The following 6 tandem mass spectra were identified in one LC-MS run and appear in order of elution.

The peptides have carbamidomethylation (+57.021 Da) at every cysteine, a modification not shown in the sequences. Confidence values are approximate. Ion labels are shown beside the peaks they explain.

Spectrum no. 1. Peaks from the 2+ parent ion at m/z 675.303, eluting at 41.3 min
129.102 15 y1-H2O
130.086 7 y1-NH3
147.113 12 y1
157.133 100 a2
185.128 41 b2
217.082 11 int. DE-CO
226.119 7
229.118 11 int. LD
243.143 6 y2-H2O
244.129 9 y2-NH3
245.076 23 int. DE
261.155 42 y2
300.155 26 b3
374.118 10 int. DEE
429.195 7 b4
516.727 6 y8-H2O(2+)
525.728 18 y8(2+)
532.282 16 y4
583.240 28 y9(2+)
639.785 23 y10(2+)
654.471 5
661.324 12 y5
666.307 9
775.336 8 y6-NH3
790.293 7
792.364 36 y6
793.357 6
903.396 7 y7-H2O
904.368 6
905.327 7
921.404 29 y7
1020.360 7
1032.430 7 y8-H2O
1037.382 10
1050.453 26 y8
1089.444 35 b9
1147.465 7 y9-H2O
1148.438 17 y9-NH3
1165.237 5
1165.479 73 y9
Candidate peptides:
- ALDEEMERDNK (confident)
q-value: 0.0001 | Neutral mass: 1348.591 Da

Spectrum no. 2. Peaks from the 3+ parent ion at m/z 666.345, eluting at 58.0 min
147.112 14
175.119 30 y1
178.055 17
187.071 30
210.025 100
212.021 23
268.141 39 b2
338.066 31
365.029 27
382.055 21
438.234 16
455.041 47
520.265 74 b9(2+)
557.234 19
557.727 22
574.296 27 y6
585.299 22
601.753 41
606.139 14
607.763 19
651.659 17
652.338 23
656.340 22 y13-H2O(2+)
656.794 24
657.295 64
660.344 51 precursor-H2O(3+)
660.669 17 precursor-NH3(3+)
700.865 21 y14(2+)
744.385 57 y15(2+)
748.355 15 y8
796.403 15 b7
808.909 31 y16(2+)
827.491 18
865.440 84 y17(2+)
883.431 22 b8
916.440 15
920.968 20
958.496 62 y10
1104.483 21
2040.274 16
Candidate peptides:
- [Gln->pyro-Glu]-QRLESAQSRPISSPTGSGR (confident)
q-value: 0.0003 | Organism: Trypanosoma cruzi | Neutral mass: 1996.013 Da

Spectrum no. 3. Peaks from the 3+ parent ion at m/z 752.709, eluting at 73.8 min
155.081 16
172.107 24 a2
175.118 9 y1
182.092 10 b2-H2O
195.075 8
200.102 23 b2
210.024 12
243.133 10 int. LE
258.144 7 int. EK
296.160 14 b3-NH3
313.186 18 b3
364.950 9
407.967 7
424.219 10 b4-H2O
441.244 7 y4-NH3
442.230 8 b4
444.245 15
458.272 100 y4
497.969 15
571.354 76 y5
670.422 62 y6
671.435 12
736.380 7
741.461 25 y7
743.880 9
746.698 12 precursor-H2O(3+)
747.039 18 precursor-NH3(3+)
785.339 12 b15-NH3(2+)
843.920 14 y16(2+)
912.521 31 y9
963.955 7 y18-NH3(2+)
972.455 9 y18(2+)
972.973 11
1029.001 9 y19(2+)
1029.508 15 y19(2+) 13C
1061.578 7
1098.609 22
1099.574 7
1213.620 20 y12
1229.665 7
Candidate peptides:
- QALEQSEEKDGEGNAVLPVSR (confident)
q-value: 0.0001 | Organism: Trypanosoma cruzi | Neutral mass: 2255.105 Da

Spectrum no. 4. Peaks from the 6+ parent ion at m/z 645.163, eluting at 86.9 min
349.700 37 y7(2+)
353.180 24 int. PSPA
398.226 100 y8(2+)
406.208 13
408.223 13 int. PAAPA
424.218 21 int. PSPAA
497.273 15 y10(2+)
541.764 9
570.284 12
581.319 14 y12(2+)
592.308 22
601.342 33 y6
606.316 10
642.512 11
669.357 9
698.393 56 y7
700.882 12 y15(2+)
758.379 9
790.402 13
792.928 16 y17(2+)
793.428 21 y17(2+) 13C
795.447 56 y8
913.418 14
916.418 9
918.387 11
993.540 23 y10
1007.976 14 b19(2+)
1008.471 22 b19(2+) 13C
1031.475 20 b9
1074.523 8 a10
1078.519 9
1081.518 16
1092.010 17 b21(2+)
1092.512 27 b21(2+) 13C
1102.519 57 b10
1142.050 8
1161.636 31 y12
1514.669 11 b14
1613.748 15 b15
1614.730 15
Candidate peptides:
- LADYRPEGEAPGEEVKSDAPAVPSPAAPAPTPPPSGGKR (fairly confident)
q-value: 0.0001 | Organism: Trypanosoma cruzi | Neutral mass: 3864.934 Da

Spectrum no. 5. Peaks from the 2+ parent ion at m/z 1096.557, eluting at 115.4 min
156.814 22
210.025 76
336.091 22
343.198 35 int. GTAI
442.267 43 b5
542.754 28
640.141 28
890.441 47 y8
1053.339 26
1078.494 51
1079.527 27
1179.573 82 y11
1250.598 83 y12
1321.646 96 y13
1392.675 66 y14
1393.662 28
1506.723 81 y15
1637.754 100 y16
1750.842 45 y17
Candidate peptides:
- IVGTAIMNAAATSTPTEGVMTR (fairly confident)
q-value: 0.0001 | Neutral mass: 2191.099 Da

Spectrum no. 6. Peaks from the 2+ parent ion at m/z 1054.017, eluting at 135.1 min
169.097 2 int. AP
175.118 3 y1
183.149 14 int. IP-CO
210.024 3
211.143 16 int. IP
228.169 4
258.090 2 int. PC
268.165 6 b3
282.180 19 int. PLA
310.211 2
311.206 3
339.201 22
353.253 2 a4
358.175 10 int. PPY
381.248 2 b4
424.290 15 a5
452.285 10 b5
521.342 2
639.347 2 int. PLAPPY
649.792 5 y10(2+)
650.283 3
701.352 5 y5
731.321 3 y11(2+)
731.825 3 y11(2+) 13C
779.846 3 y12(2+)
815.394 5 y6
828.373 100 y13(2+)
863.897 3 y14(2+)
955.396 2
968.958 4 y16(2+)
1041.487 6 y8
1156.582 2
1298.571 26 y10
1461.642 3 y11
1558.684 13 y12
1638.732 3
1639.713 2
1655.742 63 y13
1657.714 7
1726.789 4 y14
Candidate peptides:
- GIPLAPPYPCPENPWGWR (confident)
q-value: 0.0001 | Neutral mass: 2106.019 Da

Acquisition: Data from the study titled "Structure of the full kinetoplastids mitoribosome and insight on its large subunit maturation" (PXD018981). Species listed for the study: Leishmania tarentolae and Trypanosoma cruzi cruzi. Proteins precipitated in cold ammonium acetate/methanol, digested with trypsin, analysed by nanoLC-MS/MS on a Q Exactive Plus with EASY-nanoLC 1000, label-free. The protease here was trypsin.